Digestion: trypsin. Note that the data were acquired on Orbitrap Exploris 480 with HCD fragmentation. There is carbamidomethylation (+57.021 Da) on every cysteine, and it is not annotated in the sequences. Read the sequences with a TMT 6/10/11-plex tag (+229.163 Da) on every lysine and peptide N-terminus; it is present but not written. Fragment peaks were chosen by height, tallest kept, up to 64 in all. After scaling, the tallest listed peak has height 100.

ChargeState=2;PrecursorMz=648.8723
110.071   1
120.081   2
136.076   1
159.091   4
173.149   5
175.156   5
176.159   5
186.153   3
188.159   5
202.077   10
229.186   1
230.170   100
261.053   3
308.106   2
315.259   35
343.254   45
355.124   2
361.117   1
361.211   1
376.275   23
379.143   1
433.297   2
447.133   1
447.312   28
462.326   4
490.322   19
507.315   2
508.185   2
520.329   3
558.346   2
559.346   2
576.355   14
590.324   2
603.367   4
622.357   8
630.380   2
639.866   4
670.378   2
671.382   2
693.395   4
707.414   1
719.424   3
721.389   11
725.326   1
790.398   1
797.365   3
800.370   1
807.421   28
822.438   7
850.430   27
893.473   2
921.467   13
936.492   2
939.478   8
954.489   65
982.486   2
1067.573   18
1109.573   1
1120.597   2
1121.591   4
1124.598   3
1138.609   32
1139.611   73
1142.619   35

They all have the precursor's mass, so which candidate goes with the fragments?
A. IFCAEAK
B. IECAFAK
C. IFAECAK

It is A, IFCAEAK.

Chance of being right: 0.95
Fragment annotation: 120.081 is immonium F, 230.170 is tag ion, 308.106 is int. FC, 315.259 is a1, 343.254 is b1, 361.117 is int. CAE, 376.275 is y1, 379.143 is int. FCA, 447.312 is y2, 462.326 is a2, 490.322 is b2, 508.185 is int. FCAE, 558.346 is y3-H2O, 576.355 is y3, 622.357 is a3, 639.866 is p-H2O²⁺, 693.395 is a4, 721.389 is b4, 790.398 is y5-NH3, 807.421 is y5, 822.438 is a5, 850.430 is b5, 893.473 is a6, 921.467 is b6, 954.489 is y6